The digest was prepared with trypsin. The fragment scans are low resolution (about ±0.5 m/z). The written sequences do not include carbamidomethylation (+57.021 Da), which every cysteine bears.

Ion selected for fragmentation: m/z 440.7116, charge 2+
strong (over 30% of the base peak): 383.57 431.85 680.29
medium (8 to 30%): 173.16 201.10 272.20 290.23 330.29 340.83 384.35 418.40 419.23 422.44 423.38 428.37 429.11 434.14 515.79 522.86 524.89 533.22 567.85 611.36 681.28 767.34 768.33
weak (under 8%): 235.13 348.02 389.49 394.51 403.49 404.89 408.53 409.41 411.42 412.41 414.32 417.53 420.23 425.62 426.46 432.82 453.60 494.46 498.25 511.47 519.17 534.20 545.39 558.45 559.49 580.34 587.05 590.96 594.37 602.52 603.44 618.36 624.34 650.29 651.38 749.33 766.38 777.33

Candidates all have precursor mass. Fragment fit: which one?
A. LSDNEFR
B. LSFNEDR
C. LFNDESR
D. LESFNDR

B.

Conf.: firm
Annotated peaks: a2 (173.16) | b2 (201.10) | y2-H2O (272.20) | y2 (290.23) | b3-H2O (330.29) | y5^2+ (340.83) | y3 (419.23) | parent-H2O^2+ (431.85) | y4 (533.22) | y4 M+1 (534.20) | y5 (680.29) | y5 M+1 (681.28) | y6-H2O (749.33) | y6 (767.34) | y6 M+1 (768.33)